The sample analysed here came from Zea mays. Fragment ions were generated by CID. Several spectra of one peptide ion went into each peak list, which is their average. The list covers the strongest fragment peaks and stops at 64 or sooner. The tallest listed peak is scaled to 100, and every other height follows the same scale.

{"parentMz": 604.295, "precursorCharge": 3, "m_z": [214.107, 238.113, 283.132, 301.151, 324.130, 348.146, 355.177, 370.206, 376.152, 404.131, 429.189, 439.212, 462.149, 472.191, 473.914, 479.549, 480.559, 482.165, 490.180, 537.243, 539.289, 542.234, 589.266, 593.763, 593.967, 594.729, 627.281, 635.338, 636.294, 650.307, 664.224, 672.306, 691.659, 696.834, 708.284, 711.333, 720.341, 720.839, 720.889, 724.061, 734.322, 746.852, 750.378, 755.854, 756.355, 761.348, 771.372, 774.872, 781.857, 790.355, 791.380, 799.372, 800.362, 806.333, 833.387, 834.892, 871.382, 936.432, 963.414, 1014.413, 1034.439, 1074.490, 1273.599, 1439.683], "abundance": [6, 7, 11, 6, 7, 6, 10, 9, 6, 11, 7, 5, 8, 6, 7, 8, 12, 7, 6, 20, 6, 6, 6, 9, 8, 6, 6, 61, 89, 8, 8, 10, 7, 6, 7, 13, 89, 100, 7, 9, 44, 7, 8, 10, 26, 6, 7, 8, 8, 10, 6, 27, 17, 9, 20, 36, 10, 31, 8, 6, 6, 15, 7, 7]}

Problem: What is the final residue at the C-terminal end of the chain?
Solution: Arginine, symbol R.

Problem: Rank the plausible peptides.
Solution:
  AAASAPAPTHGEDPYVTR	0.99

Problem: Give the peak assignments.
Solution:
635.338 y5
750.378 y6
936.432 y8
537.243 y9(2+)
636.294 y11(2+)
1439.683 y13
720.341 y13(2+)
755.854 y14(2+)
799.372 y15(2+)
834.892 y16(2+)
301.151 b4
1273.599 b14
627.281 y11-H2O(2+)
711.333 y13-H2O(2+)
746.852 y14-H2O(2+)
790.355 y15-H2O(2+)
283.132 b4-H2O
324.130 int(HGE)
376.152 int(DPY)
720.839 y13(2+) isotope

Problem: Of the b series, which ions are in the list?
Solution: b4 and b14.

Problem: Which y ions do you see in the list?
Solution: y5, y6, y8, y9, y11, y13, y14, y15 and y16.

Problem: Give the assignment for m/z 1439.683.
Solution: The ion observed at m/z 1439.683 is y13. It represents the last 13 residues (PAPTHGEDPYVTR), charge 1+.